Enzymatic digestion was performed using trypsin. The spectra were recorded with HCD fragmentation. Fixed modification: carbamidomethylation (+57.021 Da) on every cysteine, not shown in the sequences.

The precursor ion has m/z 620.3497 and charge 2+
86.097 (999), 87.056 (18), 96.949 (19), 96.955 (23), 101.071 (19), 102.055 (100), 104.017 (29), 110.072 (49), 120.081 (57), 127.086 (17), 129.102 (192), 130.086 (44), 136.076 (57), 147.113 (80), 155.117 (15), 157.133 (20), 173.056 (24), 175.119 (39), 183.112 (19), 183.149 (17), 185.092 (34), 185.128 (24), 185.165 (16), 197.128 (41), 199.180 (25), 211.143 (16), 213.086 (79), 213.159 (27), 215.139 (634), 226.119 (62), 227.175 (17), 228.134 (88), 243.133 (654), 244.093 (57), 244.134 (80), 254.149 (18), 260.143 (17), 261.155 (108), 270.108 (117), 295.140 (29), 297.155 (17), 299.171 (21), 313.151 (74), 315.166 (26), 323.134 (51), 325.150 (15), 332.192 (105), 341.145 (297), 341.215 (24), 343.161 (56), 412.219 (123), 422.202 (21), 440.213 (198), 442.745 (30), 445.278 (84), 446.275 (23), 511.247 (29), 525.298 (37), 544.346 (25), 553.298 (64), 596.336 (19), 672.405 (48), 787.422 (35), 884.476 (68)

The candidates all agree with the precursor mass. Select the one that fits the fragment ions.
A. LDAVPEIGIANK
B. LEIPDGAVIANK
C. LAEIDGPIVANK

B, which is LEIPDGAVIANK. Ion types: b and y; matched: 4 for A, 10 for B and 5 for C.

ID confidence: 99%
Peak labels:
| m/z | ion |
|---|---|
| 86.097 | L/I immonium |
| 87.056 | N immonium |
| 102.055 | E immonium |
| 129.102 | y1-H2O |
| 130.086 | y1-NH3 |
| 147.113 | y1 |
| 157.133 | internal IA-CO |
| 173.056 | internal DG |
| 183.149 | internal IP-CO |
| 185.092 | internal PD-CO |
| 185.128 | internal IA |
| 185.165 | internal VI-CO |
| 211.143 | internal IP |
| 213.086 | internal PD |
| 213.159 | internal VI |
| 215.139 | a2 |
| 228.134 | internal GAV |
| 243.133 | b2 |
| 244.093 | internal DGA |
| 261.155 | y2 |
| 270.108 | internal PDG |
| 299.171 | internal IAN |
| 315.166 | y3-NH3 |
| 332.192 | y3 |
| 341.145 | internal PDGA |
| 341.215 | internal GAVI |
| 343.161 | internal DGAV |
| 440.213 | internal PDGAV |
| 442.745 | y9^2 |
| 445.278 | y4 |
| 544.346 | y5 |
| 553.298 | internal PDGAVI |
| 672.405 | y7 |
| 787.422 | y8 |
| 884.476 | y9 |